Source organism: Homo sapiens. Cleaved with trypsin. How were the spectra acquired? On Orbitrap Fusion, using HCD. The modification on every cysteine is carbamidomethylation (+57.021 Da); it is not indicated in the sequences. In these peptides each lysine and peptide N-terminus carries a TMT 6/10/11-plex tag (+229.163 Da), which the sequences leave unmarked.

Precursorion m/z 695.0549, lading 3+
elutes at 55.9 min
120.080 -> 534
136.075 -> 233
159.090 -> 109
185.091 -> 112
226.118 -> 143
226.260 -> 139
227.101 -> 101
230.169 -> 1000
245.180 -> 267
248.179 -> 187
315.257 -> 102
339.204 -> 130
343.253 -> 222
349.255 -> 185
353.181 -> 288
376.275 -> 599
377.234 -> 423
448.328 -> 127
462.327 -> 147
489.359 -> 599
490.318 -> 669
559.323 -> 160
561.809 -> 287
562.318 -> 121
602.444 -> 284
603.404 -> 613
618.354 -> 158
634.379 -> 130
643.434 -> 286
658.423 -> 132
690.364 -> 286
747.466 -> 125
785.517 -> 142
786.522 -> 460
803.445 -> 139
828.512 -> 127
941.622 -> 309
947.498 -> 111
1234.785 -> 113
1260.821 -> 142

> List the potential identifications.
DTLMLSGFGSNEILK - 99%

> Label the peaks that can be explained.
immonium F at 120.080 | intact tag at 230.169 | y2^2 at 245.180 | y1 at 376.275 | y2 at 489.359 | b3 at 559.323 | y3 at 602.444 | b4 at 690.364 | b5 at 803.445 | y5-NH3 at 828.512 | b7 at 947.498

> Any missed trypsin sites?
No missed sites.

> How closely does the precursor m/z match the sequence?
The calculated m/z equals 695.0552; accordingly, the error equals -0.4 ppm.

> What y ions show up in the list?
y1, y2 and y3.

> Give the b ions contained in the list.
b3, b4, b5 and b7.